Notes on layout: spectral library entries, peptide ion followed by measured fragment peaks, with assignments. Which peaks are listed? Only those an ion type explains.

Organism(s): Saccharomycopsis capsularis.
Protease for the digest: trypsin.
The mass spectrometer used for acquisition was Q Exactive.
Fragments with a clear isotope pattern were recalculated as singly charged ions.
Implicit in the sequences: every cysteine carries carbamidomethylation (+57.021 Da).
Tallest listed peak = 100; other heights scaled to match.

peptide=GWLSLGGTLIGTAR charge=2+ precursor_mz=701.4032
159.091 86.9 W immonium / 175.119 11.1 y1 /
216.113 34.5 a2 / 244.108 99.2 b2 /
357.189 9.3 b3 / 404.224 12.5 y4 /
426.211 11.4 b4-18 / 788.456 11.1 y8 /
845.477 100.0 y9 / 958.560 15.2 y10 /
1045.587 39.3 y11
Estimated confidence: 0.90

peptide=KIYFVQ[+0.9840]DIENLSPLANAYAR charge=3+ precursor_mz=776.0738
102.055 4.0 E immonium / 120.081 11.9 F immonium /
136.075 10.6 Y immonium / 173.129 3.5 internal LS-28 /
175.119 4.3 y1 / 183.149 11.2 internal PL-28 /
185.091 2.5 internal SP / 200.139 2.8 internal NL-28 /
201.123 4.9 internal LS / 211.144 4.6 internal PL /
219.150 2.3 internal FV-28 / 228.135 2.3 internal NL /
229.117 3.4 internal VQ[+0.9840] / 245.077 1.5 internal Q[+0.9840]D /
246.156 2.7 y2 / 247.144 2.6 internal FV /
311.138 1.8 internal YF / 480.254 4.4 y4 /
594.296 12.4 y5 / 651.382 6.2 b5 /
665.333 23.4 y6 / 778.417 7.7 y7 /
780.426 2.5 b6 / 875.469 100.0 y8 /
895.447 5.9 b7 / 962.510 15.1 y9 /
1137.575 4.8 b9 / 1251.625 2.9 b10
Estimated confidence: 0.99